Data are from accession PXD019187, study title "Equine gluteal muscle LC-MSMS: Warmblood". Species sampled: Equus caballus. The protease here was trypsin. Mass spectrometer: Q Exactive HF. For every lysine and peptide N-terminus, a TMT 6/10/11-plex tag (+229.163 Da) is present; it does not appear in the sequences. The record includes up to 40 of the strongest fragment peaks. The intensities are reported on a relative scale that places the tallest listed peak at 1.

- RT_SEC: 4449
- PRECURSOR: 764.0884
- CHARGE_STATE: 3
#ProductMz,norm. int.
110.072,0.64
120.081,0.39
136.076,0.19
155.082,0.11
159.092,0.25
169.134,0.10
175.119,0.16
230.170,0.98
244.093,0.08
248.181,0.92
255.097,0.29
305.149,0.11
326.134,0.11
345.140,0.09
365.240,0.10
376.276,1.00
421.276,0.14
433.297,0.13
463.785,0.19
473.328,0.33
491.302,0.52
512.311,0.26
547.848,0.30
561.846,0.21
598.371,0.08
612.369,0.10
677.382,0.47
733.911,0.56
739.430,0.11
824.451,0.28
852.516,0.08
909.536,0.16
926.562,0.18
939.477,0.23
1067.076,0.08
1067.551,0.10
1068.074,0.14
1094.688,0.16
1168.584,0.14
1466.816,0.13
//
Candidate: LREQLGPVTQDFWDK, 99%
PTMs: only the fixed ones | Molecular formula: C99[13C]8H166N24[15N]2O29 | Mass error: -3.9 ppm | Explained intensity: 62% | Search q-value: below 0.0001 | Taxon: Equus caballus | Order not shown by the fragments: L1-G6
Ion assignments:
* 120.08 = imm(F)
* 155.08 = int. GP
* 159.09 = imm(W)
* 230.17 = intact tag
* 244.09 = int. QD
* 345.14 = int. TQD
* 376.28 = y1
* 463.79 = b6^2+
* 491.30 = y2
* 512.31 = b7^2+
* 561.85 = b8^2+
* 612.37 = b9^2+
* 677.38 = y3
* 733.91 = b11^2+
* 739.43 = b4-17
* 824.45 = y4
* 852.52 = b5-17
* 909.54 = b6-17
* 926.56 = b6
* 939.48 = y5
* 1168.58 = y7
* 1466.82 = b11